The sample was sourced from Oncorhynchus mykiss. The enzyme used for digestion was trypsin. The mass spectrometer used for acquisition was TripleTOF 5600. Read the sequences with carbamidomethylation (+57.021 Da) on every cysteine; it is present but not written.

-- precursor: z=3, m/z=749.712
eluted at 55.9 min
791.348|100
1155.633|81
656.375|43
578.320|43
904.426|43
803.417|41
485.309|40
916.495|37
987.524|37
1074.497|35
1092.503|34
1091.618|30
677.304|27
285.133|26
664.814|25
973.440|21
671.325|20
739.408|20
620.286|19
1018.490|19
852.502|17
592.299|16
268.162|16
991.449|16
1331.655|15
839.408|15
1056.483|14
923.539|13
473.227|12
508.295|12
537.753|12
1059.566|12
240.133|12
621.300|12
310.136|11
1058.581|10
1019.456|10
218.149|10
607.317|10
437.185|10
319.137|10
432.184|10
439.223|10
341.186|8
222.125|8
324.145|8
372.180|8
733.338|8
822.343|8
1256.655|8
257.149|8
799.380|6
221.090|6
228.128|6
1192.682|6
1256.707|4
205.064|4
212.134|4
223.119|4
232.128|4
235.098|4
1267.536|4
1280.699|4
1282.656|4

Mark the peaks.
y(2) +AK: 218.149
y(5) +PAV: 485.309
y(7) +GN: 656.375
y(8) +M[Oxidation]: 803.417
y(9) +I: 916.495
y(10) +A: 987.524
y(11) +A: 1058.581
y(12) +P: 1155.633
y(12)++: 578.320
y(13) +T: 1256.655
b(2) +HF: 285.133
b(5) +STF: 620.286
b(6) +G: 677.304
b(7) +N: 791.348
b(8) +L: 904.426
b(9) +S: 991.449
b(10) +T: 1092.503
b(13) +PAA: 1331.655
y(8)-CH4SO: 739.408
y(10)-CH4SO: 923.539
y(12)-CH4SO: 1091.618
b(9)-H2O: 973.440
b(10)-H2O: 1074.497
b(10)-H2O++: 537.753
M[Oxidation]G internal: 205.064
PAA internal: 240.133

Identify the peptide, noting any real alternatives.
HFSTFGNLSTPAAIM[Oxidation]GNPAVAK
Assignment confidence: 99%

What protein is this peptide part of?
Hemoglobin subunit beta-4 (hbb4, P02141), residues 42 to 63; the same sequence is also encoded elsewhere (other genes: 4).

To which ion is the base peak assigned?
At m/z 791.348 the ion is b(7), which denotes the first 7 residues (HFSTFGN), charge 1+.

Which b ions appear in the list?
b2, b5, b6, b7, b8, b9, b10 and b13.

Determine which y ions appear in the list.
y2, y5, y7, y8, y9, y10, y11, y12 and y13.